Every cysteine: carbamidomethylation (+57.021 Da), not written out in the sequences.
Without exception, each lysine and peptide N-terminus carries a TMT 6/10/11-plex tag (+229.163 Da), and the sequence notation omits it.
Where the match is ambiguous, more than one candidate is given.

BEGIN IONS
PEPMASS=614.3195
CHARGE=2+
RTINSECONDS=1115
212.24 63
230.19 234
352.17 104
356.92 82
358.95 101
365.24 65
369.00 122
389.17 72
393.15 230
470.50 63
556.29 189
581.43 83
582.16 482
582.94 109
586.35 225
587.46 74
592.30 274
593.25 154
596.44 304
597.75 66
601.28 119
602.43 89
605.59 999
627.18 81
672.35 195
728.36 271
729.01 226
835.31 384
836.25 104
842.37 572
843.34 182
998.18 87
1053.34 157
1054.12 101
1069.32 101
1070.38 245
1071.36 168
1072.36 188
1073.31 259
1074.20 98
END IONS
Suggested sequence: YYATNPNR
Match confidence: almost certain, 99%
Formula: C52[13C]4H83N14[15N]O16
Theoretical neutral mass: 1226.6247 Da
Precursor error: -0.2 ppm
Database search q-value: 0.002
Observed mass: 1226.624 Da
Fragment matches: 365.24: a1 | 393.15: b1 | 556.29: b2 | 601.28: y5 | 605.59: p-H2O++ | 627.18: b3 | 672.35: y6 | 728.36: b4 | 835.31: y7 | 836.25: y7 M+1 | 842.37: b5 | 843.34: b5 M+1 | 1053.34: b7

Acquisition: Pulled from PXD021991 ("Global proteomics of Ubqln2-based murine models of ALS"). Species in the dataset: Homo sapiens and Mus musculus. Experimental condition: material: hippocampus; tmt channels: Ubqln2 knockout and wild type littermates mixed; method: TMT10-plex SPS-MS3, Orbitrap Fusion; fraction: 5. Peptides were generated by digestion with trypsin. Fragmentation type: CID. Fragments were measured at unit resolution, so match them within 0.5 m/z.